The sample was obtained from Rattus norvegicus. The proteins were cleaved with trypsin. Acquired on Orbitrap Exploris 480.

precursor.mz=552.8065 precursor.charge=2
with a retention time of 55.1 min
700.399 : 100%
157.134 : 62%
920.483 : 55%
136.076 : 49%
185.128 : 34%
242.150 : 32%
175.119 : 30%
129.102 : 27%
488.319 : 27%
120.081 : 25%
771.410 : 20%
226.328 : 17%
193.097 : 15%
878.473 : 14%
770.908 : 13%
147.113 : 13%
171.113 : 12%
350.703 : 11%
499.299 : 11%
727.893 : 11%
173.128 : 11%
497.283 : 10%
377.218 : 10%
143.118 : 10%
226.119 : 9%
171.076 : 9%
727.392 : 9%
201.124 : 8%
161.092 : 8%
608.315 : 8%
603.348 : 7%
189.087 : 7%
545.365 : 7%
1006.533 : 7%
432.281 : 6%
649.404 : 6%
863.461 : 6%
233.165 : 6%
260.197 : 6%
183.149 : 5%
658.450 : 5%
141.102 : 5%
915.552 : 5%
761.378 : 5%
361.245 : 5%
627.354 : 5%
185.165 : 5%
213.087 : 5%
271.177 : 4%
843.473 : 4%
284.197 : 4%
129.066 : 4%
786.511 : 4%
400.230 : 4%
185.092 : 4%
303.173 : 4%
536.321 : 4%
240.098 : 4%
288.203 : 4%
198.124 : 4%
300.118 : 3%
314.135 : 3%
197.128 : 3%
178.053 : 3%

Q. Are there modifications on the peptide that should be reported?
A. No modification to report.

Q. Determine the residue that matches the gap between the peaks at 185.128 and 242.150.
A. Subtraction gives 57.022, which matches the residue mass of glycine (G) (57.021).

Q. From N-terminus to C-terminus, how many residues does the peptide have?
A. Peptide length = 10 residues.

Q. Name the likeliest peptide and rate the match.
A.
#1 ALGYPDTVLR | 0.99

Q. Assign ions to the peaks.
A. {"y1": 175.119, "y2": 288.203, "y4": 488.319, "y5": 603.348, "y6": 700.399, "y6 2+": 350.703, "y7": 863.461, "y8": 920.483, "b2": 185.128, "b3": 242.150, "y2-NH3": 271.177, "a2": 157.134, "internal-LG-CO": 143.118, "internal-LG": 171.113, "internal-TV-CO": 173.128, "internal-PD-CO": 185.092, "internal-TV": 201.124, "internal-PD": 213.087, "internal-PDT": 314.135, "immonium Y": 136.076}

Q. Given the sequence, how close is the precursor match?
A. Calc. m/z 552.8060, error +0.8 ppm.